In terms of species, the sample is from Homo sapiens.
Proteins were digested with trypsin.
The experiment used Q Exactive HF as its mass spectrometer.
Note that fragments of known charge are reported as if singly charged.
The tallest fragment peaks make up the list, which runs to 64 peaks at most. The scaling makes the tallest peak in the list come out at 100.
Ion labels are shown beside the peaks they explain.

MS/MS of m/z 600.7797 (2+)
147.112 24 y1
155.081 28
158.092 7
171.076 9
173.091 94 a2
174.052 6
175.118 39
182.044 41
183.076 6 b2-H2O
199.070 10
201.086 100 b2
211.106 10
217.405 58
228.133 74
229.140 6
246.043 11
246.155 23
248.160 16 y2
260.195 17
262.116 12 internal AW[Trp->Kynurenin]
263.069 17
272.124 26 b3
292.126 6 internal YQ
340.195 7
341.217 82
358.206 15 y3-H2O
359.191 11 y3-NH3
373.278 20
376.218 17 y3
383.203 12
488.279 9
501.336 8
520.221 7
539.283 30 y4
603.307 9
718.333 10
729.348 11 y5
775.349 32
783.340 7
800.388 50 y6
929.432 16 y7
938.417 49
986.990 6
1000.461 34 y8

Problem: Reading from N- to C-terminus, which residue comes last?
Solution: K, that is, lysine.

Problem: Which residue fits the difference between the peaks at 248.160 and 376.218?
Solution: Gap: 128.058 | Match: glutamine (Q) | Residue mass: 128.059

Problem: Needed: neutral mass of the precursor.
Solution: Neutral mass: 1199.545 Da; formula: (m/z − 1.00728) × 2.

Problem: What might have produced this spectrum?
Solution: AEAEAW[Trp->Kynurenin]YQTK
Confidence: 0.90